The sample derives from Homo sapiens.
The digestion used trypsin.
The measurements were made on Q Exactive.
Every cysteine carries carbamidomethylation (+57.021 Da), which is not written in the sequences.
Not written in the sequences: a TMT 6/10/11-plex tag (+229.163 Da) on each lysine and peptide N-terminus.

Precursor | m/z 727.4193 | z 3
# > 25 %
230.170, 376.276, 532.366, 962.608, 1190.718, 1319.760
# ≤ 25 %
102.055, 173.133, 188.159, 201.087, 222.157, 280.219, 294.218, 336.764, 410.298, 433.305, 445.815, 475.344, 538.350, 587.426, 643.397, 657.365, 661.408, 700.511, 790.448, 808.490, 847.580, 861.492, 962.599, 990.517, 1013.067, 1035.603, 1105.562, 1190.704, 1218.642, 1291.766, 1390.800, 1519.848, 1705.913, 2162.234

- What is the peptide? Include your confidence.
  KIFDIDEAEEGVK
How sure: 0.99

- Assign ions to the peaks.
  immonium E at 102.055; int. EA at 201.087; tag ion at 230.170; b1++ at 294.218; y1 at 376.276; y2 at 475.344; y3 at 532.366; b5++ at 538.350; b1 at 587.426; y4-H2O at 643.397; y4 at 661.408; b2 at 700.511; y5 at 790.448; b3 at 847.580; y6 at 861.492; b4 at 962.608; y8 at 1105.562; b6 at 1190.718; y9 at 1218.642; a7 at 1291.766; b7 at 1319.760; b8 at 1390.800; b9 at 1519.848; b11 at 1705.913

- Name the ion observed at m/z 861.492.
  The signal at m/z 861.492 is annotated y6: the last 6 residues (AEEGVK), charge 1+.

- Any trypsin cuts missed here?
  1 altogether: after K1.

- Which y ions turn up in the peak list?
  y1, y2, y3, y4, y5, y6, y8 and y9.